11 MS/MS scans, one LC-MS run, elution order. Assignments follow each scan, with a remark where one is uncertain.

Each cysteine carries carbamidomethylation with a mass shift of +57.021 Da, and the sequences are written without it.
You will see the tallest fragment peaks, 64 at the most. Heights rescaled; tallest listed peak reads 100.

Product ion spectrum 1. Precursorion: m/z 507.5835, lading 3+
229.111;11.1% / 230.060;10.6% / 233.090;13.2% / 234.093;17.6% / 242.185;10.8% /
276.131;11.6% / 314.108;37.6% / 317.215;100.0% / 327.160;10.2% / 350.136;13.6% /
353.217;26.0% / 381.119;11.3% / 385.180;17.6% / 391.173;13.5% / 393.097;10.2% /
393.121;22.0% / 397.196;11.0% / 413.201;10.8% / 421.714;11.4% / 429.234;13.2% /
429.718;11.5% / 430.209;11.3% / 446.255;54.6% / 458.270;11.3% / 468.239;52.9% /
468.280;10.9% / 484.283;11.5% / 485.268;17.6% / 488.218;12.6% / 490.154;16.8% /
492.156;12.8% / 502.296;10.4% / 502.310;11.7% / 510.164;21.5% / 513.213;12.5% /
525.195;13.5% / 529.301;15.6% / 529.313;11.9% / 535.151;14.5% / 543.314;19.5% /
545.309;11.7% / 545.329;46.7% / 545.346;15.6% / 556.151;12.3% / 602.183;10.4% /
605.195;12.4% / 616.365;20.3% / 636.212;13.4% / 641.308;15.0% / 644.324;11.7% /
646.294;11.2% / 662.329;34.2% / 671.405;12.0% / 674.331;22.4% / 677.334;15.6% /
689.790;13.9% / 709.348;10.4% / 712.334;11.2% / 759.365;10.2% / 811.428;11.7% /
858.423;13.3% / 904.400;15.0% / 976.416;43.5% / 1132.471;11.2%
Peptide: KIENCN(-17.03)YAVELGK - 45%; else KIEN(-17.03)CNYAVELGK - 15%; else KLEN(-17.03)CNYAVELGK - 15%; else none of these - 25%
Peaks accounted for under the best match: {"242.185": "b2", "317.215": "y3", "353.217": "b3-H2O", "429.234": "y4-NH3", "429.718": "y8-H2O²⁺", "430.209": "y8-NH3²⁺", "446.255": "y4", "468.239": "b4-NH3", "485.268": "b4", "492.156": "internal-CN(-17.03)YA", "545.329": "y5", "616.365": "y6", "858.423": "y8-H2O", "976.416": "b8"}

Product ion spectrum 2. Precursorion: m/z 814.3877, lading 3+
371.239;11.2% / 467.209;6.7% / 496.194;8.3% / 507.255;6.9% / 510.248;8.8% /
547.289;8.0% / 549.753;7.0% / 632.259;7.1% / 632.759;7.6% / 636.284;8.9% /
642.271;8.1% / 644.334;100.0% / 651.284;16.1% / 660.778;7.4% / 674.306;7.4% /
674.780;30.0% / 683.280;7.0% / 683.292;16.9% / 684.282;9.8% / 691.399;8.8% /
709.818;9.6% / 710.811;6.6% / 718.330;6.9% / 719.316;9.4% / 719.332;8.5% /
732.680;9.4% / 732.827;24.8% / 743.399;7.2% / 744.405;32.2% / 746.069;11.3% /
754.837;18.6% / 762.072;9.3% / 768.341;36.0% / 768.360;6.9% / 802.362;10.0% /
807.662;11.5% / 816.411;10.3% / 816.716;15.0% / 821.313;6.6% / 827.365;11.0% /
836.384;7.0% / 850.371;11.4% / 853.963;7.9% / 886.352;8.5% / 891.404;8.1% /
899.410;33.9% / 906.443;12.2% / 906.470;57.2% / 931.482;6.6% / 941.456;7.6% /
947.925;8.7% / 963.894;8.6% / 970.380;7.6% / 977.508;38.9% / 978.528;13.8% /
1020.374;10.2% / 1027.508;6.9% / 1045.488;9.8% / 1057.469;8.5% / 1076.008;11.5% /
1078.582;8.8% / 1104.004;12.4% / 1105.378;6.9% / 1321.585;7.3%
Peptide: THIQDNHDGT(-18.01)YTVAYVPDVTGR - 10%; else THIQD(-18.01)NHDGTYTVAYVPDVTGR - 10%; else THIQDNHD(-18.01)GTYTVAYVPDVTGR - 10%; else THIQDNHDGTYT(-18.01)VAYVPDVTGR - 5%; else none of these - 65%
The peaks do not settle the modification site.
Peaks accounted for under the best match: {"547.289": "y5", "632.759": "b11²⁺", "644.334": "y6", "674.780": "b12-NH3²⁺", "683.292": "b12²⁺", "732.827": "b13²⁺", "743.399": "y7", "768.341": "b14²⁺", "899.410": "b16²⁺", "906.470": "y8", "947.925": "b17²⁺", "977.508": "y9", "1045.488": "y19²⁺"}

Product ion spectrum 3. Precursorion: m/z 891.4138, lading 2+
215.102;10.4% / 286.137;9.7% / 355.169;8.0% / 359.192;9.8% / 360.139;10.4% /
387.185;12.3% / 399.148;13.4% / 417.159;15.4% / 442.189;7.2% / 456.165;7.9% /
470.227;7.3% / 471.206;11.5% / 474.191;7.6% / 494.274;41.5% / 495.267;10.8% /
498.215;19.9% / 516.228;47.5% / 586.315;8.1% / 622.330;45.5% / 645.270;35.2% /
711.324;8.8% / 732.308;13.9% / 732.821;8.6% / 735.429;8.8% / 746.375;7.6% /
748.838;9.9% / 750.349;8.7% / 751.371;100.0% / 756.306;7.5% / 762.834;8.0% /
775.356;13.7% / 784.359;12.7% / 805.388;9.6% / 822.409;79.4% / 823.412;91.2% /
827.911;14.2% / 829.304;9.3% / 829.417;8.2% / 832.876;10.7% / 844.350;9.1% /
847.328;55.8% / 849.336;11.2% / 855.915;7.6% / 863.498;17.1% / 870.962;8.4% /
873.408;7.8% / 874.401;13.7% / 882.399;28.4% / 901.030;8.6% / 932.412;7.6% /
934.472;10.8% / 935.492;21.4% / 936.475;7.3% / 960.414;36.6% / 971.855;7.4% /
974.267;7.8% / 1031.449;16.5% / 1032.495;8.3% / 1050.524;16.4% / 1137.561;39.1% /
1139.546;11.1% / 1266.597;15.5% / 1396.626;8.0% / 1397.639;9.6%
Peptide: VDATEESDLAQ(+0.98)QYGVR - 90%; else VDATEESDLAQQ(+0.98)YGVR - 5%
The peaks do not settle the modification site.
Source protein: Protein disulfide-isomerase (P4HB, P07237)
Location: 82-97
Organism: Homo sapiens
Order taken from the database: V1-D2, Y13-R16
Peaks accounted for under the best match: {"215.102": "b2", "286.137": "b3", "359.192": "a4", "360.139": "internal-TEE", "387.185": "b4", "417.159": "internal-DATE", "494.274": "y4", "498.215": "b5-H2O", "516.228": "b5", "622.330": "y5", "645.270": "b6", "732.308": "b7", "748.838": "y13²⁺", "751.371": "y6", "775.356": "y14-H2O²⁺", "784.359": "y14²⁺", "805.388": "y7-NH3", "822.409": "y7", "832.876": "y15-H2O²⁺", "847.328": "b8", "882.399": "precursor-H2O²⁺", "932.412": "a9", "935.492": "y8", "960.414": "b9", "1031.449": "b10", "1050.524": "y9", "1137.561": "y10", "1266.597": "y11"}

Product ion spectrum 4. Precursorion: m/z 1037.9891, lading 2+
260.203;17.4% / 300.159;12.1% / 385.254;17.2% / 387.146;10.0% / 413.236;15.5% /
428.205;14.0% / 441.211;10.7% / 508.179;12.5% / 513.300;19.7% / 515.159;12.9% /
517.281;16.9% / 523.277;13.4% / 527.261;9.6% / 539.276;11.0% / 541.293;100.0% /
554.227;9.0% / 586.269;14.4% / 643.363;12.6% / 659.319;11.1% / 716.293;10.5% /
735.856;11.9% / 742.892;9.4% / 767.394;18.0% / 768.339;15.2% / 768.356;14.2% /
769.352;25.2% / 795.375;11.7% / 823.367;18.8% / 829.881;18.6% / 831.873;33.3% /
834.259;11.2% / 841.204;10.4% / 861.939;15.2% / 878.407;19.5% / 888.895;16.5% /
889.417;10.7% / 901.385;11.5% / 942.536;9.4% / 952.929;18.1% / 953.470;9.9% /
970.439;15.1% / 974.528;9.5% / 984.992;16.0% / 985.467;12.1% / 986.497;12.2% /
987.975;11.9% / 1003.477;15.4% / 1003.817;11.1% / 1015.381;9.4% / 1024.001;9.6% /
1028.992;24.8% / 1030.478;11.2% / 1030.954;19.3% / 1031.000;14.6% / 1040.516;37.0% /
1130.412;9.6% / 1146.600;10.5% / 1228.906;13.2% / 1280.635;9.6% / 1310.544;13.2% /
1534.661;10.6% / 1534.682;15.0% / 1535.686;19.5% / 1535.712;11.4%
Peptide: GLELQPQDNN(+0.98)GLCDPYIK - 25%; else GLELQPQDN(+0.98)NGLCDPYIK - 5%; else none of these - 70%
The peaks do not settle the modification site.
Peaks accounted for under the best match: {"300.159": "b3", "413.236": "b4", "513.300": "a5", "541.293": "b5", "795.375": "y6", "823.367": "y14-NH3²⁺", "831.873": "y14²⁺", "952.929": "y16²⁺", "1028.992": "precursor-H2O²⁺", "1280.635": "b12", "1534.682": "y13", "1535.686": "y13 iso1"}

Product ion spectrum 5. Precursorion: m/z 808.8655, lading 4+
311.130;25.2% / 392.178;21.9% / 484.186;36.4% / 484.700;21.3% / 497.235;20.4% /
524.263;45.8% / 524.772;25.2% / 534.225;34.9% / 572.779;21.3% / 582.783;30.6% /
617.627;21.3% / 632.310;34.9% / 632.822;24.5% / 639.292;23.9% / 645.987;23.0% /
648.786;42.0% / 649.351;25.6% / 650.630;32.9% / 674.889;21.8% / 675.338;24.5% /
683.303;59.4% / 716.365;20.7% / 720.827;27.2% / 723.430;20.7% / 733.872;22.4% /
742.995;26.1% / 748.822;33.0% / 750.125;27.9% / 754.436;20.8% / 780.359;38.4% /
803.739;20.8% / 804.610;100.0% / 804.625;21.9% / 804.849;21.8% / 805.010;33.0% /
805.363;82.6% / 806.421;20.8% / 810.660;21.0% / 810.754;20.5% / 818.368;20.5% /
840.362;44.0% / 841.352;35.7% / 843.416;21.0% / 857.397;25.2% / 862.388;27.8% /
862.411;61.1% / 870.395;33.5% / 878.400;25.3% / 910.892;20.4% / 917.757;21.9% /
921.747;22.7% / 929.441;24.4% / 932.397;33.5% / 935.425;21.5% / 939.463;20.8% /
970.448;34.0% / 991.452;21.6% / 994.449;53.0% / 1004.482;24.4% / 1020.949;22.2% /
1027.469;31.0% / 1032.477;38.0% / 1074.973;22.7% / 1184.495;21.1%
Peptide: DHMVTMHDVLDAQWLYDN(+0.98)HKDESYLR - 40%; else none of these - 60%
Peaks accounted for: {"392.178": "internal-LYD", "484.186": "b8²⁺", "524.263": "y8²⁺", "572.779": "y9-H2O²⁺", "639.292": "y10²⁺", "683.303": "b12²⁺", "720.827": "y11²⁺", "804.610": "precursor-NH3⁴⁺", "840.362": "b14²⁺", "870.395": "y13²⁺", "1027.469": "y16²⁺"}

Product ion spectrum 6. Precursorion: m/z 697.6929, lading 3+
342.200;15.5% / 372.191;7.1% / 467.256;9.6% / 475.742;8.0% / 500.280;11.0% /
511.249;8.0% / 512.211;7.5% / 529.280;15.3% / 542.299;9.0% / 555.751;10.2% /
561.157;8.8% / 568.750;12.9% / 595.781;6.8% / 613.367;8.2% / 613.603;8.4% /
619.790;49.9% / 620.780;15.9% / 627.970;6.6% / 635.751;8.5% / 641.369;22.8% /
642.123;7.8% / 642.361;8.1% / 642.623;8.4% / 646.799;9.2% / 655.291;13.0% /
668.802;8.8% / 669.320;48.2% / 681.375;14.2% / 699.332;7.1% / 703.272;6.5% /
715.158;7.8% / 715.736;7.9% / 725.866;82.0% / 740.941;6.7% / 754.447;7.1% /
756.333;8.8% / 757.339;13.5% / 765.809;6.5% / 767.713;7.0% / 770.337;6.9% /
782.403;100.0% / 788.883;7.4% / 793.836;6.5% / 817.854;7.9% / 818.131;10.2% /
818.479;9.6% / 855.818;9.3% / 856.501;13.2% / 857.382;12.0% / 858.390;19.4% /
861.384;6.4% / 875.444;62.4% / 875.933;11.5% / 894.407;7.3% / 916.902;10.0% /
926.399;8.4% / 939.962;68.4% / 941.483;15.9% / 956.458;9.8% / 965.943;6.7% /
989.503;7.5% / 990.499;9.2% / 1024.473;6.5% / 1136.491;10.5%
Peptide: LVEWIIVQCGPDVGRPD(-18.01)R - 70%; else LVEWIIVQCGPD(-18.01)VGRPDR - 10%; else none of these - 20%
The peaks do not settle the modification site.
Peaks accounted for under the best match: {"342.200": "b3", "475.742": "y9²⁺", "542.299": "internal-EWII", "555.751": "y10²⁺", "613.367": "a5", "619.790": "y11²⁺", "641.369": "b5", "669.320": "y12²⁺", "681.375": "y6", "725.866": "y13²⁺", "754.447": "b6", "782.403": "y14²⁺", "875.444": "y15²⁺", "939.962": "y16²⁺", "989.503": "y17²⁺"}

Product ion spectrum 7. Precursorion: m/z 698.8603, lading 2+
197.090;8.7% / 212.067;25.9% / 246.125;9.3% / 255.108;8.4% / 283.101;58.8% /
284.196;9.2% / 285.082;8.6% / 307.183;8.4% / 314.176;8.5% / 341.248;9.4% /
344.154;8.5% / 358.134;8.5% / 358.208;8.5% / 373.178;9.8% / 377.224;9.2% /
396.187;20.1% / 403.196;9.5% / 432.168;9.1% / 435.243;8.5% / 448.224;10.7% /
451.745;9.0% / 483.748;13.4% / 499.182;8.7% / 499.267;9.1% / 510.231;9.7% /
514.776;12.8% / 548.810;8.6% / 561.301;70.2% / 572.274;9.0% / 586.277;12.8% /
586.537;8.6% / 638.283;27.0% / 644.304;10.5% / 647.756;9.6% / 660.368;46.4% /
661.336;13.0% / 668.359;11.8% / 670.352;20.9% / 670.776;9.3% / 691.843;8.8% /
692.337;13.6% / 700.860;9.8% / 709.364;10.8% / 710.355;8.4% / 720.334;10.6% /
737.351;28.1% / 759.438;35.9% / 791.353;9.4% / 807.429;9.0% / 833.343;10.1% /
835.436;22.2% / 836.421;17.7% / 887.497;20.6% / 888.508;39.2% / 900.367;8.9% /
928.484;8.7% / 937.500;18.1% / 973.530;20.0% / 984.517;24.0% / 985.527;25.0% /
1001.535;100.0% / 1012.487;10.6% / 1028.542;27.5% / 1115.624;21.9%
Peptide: N(-17.03)NALNQVVLWDK - 35%; else NN(-17.03)ALNQVVLWDK - 35%; else none of these - 30%
The peaks do not settle the modification site.
Peaks accounted for under the best match: {"212.067": "b2", "255.108": "a3", "283.101": "b3", "396.187": "b4", "435.243": "y7-H2O²⁺", "448.224": "y3", "510.231": "b5", "548.810": "y9-H2O²⁺", "561.301": "y4", "638.283": "b6", "660.368": "y5", "709.364": "a7", "720.334": "b7-NH3", "737.351": "b7", "759.438": "y6", "836.421": "b8", "887.497": "y7", "984.517": "y8-NH3", "985.527": "y8-NH3 iso1", "1001.535": "y8"}

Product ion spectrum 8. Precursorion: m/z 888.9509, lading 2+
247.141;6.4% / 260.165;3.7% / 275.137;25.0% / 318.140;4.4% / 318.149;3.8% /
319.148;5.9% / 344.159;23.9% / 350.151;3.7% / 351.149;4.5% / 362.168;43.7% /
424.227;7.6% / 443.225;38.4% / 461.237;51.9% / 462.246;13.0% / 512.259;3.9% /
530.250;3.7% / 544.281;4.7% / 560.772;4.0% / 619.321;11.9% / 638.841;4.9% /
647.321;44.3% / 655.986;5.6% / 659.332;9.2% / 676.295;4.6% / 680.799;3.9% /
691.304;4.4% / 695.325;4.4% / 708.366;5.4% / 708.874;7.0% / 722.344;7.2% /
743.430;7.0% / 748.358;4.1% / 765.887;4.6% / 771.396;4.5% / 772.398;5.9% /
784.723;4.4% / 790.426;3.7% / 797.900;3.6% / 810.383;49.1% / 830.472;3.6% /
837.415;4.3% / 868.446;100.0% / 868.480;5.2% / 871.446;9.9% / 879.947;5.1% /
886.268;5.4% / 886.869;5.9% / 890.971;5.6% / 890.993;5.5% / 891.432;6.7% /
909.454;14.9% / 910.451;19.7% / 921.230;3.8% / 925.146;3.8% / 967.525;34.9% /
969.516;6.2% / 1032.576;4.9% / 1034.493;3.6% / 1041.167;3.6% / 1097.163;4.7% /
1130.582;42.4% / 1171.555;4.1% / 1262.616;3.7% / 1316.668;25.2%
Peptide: (+26.02)-TFSVWYVPEVTGTHK - 90%
Source protein: Filamin-A (FLNA, P21333)
Location: 341-355
Organism: Homo sapiens
Order taken from the database: T1-F2, E9-K15
Peaks accounted for: {"247.141": "a2", "275.137": "b2", "344.159": "b3-H2O", "350.151": "internal-WY", "362.168": "b3", "424.227": "y4-H2O", "443.225": "b4-H2O", "461.237": "b4", "619.321": "a5", "647.321": "b5", "708.366": "y12²⁺", "708.874": "y12²⁺ iso1", "771.396": "y7", "810.383": "b6", "868.446": "y8", "879.947": "precursor-H2O²⁺", "891.432": "b7-H2O", "909.454": "b7", "967.525": "y9", "1130.582": "y10", "1316.668": "y11"}

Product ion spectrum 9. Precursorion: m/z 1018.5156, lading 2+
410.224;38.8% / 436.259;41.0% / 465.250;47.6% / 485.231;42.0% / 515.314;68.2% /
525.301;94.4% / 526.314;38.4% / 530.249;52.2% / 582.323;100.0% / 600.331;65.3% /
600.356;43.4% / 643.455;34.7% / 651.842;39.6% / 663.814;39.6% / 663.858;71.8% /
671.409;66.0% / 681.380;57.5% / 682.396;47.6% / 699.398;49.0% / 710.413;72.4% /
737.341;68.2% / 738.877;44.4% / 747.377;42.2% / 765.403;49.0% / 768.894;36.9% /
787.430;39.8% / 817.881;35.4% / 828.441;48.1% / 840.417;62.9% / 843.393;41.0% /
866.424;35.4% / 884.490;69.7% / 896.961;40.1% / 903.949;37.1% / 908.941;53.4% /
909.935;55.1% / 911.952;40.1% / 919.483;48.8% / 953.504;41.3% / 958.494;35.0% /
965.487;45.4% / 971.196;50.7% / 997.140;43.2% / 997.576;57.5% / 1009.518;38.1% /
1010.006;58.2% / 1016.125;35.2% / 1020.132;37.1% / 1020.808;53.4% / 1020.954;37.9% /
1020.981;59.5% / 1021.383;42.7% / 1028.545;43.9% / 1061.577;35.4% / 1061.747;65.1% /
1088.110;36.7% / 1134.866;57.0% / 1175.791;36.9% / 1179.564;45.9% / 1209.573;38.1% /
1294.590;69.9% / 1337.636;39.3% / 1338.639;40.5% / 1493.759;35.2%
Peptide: not identified

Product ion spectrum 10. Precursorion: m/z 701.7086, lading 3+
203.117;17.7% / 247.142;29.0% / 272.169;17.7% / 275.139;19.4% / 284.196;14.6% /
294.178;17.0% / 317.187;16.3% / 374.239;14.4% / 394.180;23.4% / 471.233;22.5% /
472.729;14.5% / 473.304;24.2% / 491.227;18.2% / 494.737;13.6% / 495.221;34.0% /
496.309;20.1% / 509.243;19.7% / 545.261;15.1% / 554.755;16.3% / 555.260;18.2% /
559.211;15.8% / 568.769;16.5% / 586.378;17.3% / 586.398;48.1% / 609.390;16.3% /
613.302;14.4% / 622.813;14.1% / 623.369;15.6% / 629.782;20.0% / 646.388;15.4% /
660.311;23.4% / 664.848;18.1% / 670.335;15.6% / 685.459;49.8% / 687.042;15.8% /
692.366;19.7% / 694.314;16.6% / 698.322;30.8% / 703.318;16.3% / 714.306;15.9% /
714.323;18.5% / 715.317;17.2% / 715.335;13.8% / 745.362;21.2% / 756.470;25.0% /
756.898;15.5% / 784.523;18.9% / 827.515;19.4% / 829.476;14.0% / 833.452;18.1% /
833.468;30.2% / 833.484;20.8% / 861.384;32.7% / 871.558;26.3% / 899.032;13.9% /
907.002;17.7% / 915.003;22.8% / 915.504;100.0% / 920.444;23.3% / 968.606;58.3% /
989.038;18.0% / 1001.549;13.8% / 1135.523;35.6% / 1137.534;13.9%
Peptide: (+26.02)-TFYGLHQDFPSVVLVGLGK - 85%; else none of these - 15%
Source protein: Cytosol aminopeptidase (LAP3, P28838)
Location: 85-103
Organism: Homo sapiens
Order taken from the database: T1-F2, L5-H6, Q7-D8, G16-K19
Peaks accounted for: {"247.142": "a2", "275.139": "b2", "374.239": "y4", "471.233": "internal-YGLH", "473.304": "y5", "494.737": "b8²⁺", "495.221": "b4", "496.309": "internal-PSVVL", "586.398": "y6", "660.311": "b11²⁺", "685.459": "y7", "745.362": "b6", "784.523": "y8", "833.468": "y16²⁺", "871.558": "y9", "915.003": "y17²⁺", "968.606": "y10", "1135.523": "b9"}

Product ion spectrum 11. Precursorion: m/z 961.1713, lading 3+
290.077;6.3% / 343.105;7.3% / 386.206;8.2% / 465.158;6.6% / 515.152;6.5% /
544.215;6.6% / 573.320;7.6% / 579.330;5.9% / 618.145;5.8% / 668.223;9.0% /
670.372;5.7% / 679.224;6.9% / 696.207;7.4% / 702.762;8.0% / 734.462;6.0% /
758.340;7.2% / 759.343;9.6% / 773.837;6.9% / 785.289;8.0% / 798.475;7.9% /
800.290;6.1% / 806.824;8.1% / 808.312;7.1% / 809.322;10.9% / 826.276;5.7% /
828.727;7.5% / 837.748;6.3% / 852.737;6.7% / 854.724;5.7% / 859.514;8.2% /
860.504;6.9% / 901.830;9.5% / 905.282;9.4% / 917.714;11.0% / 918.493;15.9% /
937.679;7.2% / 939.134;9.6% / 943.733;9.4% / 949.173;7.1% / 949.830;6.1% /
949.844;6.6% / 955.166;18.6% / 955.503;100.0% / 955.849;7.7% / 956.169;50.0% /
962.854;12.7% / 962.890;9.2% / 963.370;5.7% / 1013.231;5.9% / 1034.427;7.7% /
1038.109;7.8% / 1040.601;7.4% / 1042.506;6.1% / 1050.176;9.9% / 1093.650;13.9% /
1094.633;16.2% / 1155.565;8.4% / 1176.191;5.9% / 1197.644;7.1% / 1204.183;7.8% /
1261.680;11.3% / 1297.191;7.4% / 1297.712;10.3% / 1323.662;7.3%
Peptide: ECAN(+0.98)GYLELLDHVLLTLQKPSPELK - 60%; else ECANGYLELLDHVLLTLQKPSPELK at M+1 - 5%; else none of these - 35%
Peaks accounted for under the best match: {"290.077": "b2", "343.105": "b3-H2O", "515.152": "b5-H2O", "573.320": "y5", "670.372": "y6", "758.340": "b13²⁺", "798.475": "y7", "809.322": "b7", "955.166": "precursor-H2O³⁺", "955.503": "precursor-NH3³⁺", "1034.427": "b9-NH3", "1042.506": "b18²⁺", "1093.650": "y19²⁺"}

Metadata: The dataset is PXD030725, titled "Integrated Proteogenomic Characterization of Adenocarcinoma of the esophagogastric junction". Origin (species): Homo sapiens. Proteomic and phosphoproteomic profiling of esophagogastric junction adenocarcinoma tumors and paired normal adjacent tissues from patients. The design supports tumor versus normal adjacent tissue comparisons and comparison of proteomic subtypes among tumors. Experimental condition: material: esophagogastric junction tissue. Protein digestion was performed with trypsin. The instrument was autoflex.